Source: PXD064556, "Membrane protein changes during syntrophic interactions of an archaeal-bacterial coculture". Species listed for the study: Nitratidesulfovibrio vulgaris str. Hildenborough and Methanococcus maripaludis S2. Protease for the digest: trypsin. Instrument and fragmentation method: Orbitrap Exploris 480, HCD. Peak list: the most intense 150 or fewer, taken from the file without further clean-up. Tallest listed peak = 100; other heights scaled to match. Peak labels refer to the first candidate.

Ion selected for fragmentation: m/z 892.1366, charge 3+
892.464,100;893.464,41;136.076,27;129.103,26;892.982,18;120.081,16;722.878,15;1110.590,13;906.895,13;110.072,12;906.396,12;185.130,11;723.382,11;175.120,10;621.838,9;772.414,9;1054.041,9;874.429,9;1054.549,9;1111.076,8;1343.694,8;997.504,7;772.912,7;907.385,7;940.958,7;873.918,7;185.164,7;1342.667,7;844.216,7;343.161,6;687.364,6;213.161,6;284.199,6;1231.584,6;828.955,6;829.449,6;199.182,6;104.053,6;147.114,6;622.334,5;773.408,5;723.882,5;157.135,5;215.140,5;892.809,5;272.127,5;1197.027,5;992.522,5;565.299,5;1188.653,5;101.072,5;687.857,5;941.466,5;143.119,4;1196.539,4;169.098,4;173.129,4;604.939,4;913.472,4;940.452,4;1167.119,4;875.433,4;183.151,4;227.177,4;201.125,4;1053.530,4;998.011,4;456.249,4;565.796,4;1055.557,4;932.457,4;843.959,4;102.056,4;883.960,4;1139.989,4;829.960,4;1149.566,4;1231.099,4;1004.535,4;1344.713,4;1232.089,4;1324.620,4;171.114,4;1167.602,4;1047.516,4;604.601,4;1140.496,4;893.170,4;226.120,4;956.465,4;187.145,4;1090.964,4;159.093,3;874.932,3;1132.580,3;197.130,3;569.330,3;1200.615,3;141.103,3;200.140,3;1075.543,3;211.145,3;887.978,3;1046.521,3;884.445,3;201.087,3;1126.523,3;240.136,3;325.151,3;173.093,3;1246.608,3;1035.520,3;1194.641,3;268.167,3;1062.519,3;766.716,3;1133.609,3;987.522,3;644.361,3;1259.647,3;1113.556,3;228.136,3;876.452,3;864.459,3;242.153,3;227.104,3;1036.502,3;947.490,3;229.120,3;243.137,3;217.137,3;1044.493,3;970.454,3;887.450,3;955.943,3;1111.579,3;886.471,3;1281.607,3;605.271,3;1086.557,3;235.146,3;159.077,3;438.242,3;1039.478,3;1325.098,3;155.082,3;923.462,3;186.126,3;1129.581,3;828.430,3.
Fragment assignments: 147.114: y1 +K; 173.129: y3++ +VV; 1046.521: y10; 1342.667: y13 +PAQ; 940.452: y18++; 1053.530: y20++ +LI; 201.087: b2 +EA; 272.127: b3 +A; 343.161: b4 +A; 456.249: b5 +I; 569.330: b6 +L; 864.459: b17++; 129.103: y1-H2O; 215.140: y4-NH3++; 325.151: b4-H2O; 438.242: b5-H2O; 1035.520: b20-NH3++; 102.056: a1; 173.093: a2; 886.471: precursor-NH3+++; 101.072: Q immonium; 110.072: H immonium; 940.958: y18++ 13C; 941.466: y18++ 13C2; 1047.516: y10 13C; 1054.041: y20++ 13C; 1054.549: y20++ 13C2
Potential peptides:
- EAAAILLIEVDGHPAQVEDDAATVVK (90%)
Theoretical neutral mass: 2673.3861 Da | Error: +0.7 ppm | Intensity explained: 17% | Cleavages seen: 11 of 25 | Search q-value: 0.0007 | Source protein: Glycolate oxidase, subunit GlcD (glcD, Q726S9) | Protein positions: 273-298